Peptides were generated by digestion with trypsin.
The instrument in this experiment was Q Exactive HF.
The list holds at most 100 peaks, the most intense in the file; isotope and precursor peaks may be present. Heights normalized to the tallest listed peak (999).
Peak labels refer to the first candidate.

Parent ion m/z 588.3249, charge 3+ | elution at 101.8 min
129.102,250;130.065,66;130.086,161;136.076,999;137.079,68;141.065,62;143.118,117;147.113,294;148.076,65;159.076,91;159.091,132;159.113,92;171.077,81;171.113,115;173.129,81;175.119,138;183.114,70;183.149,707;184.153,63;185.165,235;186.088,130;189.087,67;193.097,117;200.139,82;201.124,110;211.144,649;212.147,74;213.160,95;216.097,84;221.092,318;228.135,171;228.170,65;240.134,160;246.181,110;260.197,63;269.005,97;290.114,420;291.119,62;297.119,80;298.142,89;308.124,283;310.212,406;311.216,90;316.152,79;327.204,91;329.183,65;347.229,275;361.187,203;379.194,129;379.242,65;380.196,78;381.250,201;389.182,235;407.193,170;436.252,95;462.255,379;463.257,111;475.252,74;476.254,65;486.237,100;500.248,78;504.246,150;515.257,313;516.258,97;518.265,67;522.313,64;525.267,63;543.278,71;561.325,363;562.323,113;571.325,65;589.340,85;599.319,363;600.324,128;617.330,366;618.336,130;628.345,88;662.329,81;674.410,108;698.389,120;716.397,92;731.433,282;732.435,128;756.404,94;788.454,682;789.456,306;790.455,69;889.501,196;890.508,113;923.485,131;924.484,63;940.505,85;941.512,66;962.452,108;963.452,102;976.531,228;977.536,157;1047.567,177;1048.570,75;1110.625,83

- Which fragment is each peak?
  147.11: y1 +K; 246.18: y2 +V; 347.23: y3 +T; 462.26: y4 +D; 561.33: y5 +V; 674.41: y6 +L; 731.43: y7 +G; 788.45: y8 +G; 889.50: y9 +T; 976.53: y10 +S; 1047.57: y11 +A; 221.09: b2 +YG; 308.12: b3 +S; 407.19: b4 +V; 504.25: b5 +P; 617.33: b6 +I; 716.40: b7 +V; 129.10: y1-H2O; 130.09: y1-NH3; 228.17: y2-H2O; 436.25: y9-H2O^2+; 290.11: b3-H2O; 389.18: b4-H2O; 486.24: b5-H2O; 599.32: b6-H2O; 698.39: b7-H2O; 193.10: a2; 476.25: a5; 141.07: internal AS-H2O; 143.12: internal VA-CO; 159.08: internal AS; 171.08: internal ST-H2O; 171.11: internal VA; 173.13: internal TV-CO; 183.11: internal TV-H2O; 183.15: internal PI-CO; 185.17: internal IV-CO; 189.09: internal ST; 201.12: internal TV; 211.14: internal PI; 213.16: internal IV; 216.10: internal TGG; 228.14: internal GGL; 298.14: internal VDT-H2O; 310.21: internal VPI; 316.15: internal VDT; 327.20: internal GGLV; 329.18: internal TGGL; 381.25: internal PIVA; 136.08: immonium Y; 137.08: immonium Y isotope; 184.15: internal PI-CO isotope; 212.15: internal PI isotope; 291.12: b3-H2O isotope; 311.22: internal VPI isotope; 463.26: y4 isotope; 600.32: b6-H2O isotope; 618.34: b6 isotope; 732.44: y7 isotope; 789.46: y8 isotope; 790.46: y8 2nd isotope; 890.51: y9 isotope; 977.54: y10 isotope; 1048.57: y11 isotope

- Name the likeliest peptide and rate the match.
  YGSVPIVASTGGLVDTVK
Estimated probability: 99%